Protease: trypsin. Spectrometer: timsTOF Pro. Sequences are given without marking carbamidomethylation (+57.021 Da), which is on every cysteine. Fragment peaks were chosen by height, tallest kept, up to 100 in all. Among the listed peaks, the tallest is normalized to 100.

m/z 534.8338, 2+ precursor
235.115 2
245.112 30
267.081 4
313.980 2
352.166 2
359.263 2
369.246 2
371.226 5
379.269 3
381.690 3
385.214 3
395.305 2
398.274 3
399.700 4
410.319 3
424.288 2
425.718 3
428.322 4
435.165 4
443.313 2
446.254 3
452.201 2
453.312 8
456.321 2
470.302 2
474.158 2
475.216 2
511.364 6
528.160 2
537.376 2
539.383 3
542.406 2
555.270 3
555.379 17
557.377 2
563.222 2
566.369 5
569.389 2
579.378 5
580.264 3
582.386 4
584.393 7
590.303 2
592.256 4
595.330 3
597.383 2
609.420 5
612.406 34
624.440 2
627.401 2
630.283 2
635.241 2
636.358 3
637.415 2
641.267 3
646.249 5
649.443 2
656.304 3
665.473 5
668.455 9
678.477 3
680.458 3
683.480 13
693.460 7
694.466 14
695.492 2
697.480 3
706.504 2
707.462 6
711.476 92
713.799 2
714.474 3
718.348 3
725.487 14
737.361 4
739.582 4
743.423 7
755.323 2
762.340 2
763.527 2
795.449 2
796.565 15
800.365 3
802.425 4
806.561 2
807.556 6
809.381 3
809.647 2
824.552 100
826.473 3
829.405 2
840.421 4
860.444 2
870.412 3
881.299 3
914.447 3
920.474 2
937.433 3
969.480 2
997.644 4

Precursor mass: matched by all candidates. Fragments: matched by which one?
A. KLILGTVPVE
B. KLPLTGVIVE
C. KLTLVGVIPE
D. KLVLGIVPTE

C, KLTLVGVIPE.

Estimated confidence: fairly high
Matched peaks: 245.112 is y2, 369.246 is int(LVGV), 371.226 is int(TLVG), 428.322 is a4, 456.321 is b4, 537.376 is b5-H2O, 555.379 is b5, 612.406 is b6, 683.480 is a7, 693.460 is b7-H2O, 711.476 is b7, 796.565 is a8, 806.561 is b8-H2O, 824.552 is b8